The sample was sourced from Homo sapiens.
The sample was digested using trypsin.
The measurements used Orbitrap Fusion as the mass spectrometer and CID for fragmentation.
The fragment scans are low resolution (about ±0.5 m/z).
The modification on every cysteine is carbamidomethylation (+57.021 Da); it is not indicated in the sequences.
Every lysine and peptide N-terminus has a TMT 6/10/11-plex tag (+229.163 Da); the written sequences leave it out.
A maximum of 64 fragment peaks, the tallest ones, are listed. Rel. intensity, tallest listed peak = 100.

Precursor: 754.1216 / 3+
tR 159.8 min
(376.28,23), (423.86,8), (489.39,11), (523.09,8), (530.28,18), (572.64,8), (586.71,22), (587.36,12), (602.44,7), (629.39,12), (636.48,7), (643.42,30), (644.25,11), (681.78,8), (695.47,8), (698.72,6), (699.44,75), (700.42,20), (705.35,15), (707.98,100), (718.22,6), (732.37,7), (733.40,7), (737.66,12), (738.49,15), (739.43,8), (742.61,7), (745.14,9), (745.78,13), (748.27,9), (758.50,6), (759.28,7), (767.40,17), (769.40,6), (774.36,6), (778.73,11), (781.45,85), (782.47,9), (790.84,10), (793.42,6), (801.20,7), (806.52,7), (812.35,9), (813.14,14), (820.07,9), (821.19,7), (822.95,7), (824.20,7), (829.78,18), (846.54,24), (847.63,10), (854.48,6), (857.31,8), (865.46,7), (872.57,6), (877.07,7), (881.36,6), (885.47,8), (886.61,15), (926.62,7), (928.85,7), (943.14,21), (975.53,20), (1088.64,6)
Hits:
1. PQIHPQEIIEFPILK [high]
Modified residues: only the fixed ones
Theoretical neutral mass: 2259.3397 Da
Mass error: +1.5 ppm
Explained intensity: 60%
Organism: Homo sapiens
Neutral mass: 2259.343 Da
Identified fragments: 376.28 = y1, 423.86 = y5^2, 489.39 = y2, 530.28 = b7^2, 586.71 = b8^2, 602.44 = y3, 643.42 = b9^2, 699.44 = y4, 700.42 = y4 iso1, 705.35 = b4, 707.98 = b10^2, 748.27 = precursor-18^3, 778.73 = y11^2, 781.45 = b11^2, 829.78 = b12^2, 846.54 = y5, 847.63 = y5 iso1, 886.61 = b13^2, 943.14 = b14^2, 975.53 = y6, 1088.64 = y7